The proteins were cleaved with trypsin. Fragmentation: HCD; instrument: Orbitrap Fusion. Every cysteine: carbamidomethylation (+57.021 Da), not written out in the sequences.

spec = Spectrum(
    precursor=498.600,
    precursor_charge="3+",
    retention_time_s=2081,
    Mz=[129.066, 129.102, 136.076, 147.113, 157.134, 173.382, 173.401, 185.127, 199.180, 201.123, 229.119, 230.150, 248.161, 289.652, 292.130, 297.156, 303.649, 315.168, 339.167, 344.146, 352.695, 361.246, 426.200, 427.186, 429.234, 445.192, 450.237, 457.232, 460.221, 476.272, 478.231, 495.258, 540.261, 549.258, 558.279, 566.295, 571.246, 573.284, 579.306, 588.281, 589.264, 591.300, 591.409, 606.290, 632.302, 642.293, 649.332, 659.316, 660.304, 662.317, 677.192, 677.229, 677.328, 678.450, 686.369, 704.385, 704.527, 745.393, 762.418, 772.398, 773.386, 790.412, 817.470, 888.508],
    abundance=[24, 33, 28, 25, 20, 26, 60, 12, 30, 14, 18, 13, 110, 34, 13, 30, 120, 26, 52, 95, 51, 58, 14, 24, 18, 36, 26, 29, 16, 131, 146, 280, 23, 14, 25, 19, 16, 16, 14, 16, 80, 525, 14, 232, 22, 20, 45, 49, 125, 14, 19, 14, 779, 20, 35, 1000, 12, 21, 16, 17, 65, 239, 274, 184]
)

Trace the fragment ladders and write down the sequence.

The precursor appears at m/z 498.600 with charge 3+; its neutral mass is 1492.778 Da.

Reading from the C-terminal end, the y series starts at water plus a proton (19.018):
y1 147.113: +128.095 = K
y2 248.161: +101.048 = T
y3 361.246: +113.085 = L/I
y4 476.272: +115.026 = D
y5 591.300: +115.028 = D
y6 704.385: +113.085 = L/I
y7 817.470: +113.085 = L/I
y8 888.508: +71.038 = A
Last y ion to whole peptide (MH+): 605.28 = a stretch of undetermined residues

b series, reading in from the N-terminus, initial value a proton (1.007):
b? 315.168: +314.161 = tentatively K + W, order unknown
b? 478.231: +163.063 = Y
b? 606.290: +128.059 = Q
b? 677.328: +71.038 = A
b? 790.412: +113.084 = L/I

From these steps alone: <314.161>YQALLDDLTK. L = Leu or Ile.

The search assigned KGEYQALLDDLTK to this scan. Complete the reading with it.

314.161 = KGE (calculated 314.159)
Peptide mass: 1492.777 Da (calculated).

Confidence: 0.99
Peak labels: y1 (147.113), y2 (248.161), y3 (361.246), y4 (476.272), y5 (591.300), y6 (704.385), y6(2+) (352.695), y7 (817.470), y8 (888.508), b3 (315.168), b4 (478.231), b5 (606.290), b5(2+) (303.649), b6 (677.328), b6(2+) (339.167), b7 (790.412), y1-18 (129.102), y2-18 (230.150), y5-18 (573.284), y6-18 (686.369), b3-18 (297.156), b4-18 (460.221), b5-18 (588.281), b5-17 (589.264), b6-18 (659.316), b6-17 (660.304), b7-18 (772.398), b7-17 (773.386), b10-18(2+) (558.279), a4 (450.237), a6 (649.332), a7 (762.418), internal AL-28 (157.134), internal AL (185.127), internal LD-28 (201.123), internal LD (229.119), internal YQ (292.130), internal LDD (344.146), internal DDLT (445.192), internal LLDD (457.232), Imm-Y (136.076)